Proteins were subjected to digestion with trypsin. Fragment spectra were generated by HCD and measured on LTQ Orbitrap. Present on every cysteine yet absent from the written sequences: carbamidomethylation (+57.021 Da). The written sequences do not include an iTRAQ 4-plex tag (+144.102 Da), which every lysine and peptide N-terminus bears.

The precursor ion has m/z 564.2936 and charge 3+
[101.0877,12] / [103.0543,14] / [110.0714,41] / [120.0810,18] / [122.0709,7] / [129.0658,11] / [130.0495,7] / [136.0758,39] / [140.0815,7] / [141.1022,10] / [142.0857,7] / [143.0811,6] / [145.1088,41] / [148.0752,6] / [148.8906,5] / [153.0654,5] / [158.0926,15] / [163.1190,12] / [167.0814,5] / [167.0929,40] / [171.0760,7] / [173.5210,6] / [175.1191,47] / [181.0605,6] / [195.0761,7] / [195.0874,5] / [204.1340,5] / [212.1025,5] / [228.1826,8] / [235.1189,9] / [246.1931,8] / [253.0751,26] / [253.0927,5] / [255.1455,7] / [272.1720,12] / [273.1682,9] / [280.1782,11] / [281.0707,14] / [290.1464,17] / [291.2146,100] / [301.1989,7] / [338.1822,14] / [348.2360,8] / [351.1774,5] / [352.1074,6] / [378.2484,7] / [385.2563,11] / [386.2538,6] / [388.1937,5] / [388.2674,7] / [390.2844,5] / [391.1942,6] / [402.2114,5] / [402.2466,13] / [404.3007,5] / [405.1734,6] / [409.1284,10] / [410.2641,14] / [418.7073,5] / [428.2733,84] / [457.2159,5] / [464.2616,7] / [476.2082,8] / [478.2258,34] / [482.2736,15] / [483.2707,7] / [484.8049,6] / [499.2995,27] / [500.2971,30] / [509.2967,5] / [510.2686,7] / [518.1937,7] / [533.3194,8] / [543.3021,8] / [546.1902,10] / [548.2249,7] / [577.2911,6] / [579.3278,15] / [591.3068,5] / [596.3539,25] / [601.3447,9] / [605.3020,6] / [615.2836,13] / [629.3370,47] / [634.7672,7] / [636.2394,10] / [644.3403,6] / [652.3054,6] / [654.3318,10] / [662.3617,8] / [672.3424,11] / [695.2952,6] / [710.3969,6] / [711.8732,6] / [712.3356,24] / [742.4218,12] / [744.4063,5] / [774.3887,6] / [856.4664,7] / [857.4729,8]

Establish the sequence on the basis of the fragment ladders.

Converting the precursor at m/z 564.2936 (3+) to neutral mass gives 1689.859 Da.

y ions: C-terminus first, starting mass water plus a proton (19.018):
y1 291.2146: +272.1968 = K(+144.10)
y2 428.2733: +137.0587 = H
y3 543.3021: +115.0288 = D
y4 672.3424: +129.0403 = E
Intact peptide (MH+) less the final y ion: 1018.52 = an unresolved gap

b fragments, read from the N-terminus, starting with one proton (1.007):
b1 273.1682: +272.1609 = Q with the terminal +144.10
b2 386.2538: +113.0856 = L/I
b3 500.2971: +114.0433 = N
b4 629.3370: +129.0399 = E
b5 742.4218: +113.0848 = L/I
b6 856.4664: +114.0446 = N

Across the two ladders, b 856.4664 to the complement of y 672.3424: 163.06 = Y

For the matched peptide, QLNEINYEDHK, the calculated mass is 1689.857 Da. The mass differences alone cannot distinguish L from I.

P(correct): 99%
Peak identities: imm. H 110.0714, imm. Y 136.0758, tag ion 145.1088, b1 273.1682, y1 291.2146, b2 386.2538, y2-H2O 410.2641, y2 428.2733, b3-NH3 483.2707, b3 500.2971, y3 543.3021, a4 601.3447, b4 629.3370, y4-H2O 654.3318, y4 672.3424, b5 742.4218, b6 856.4664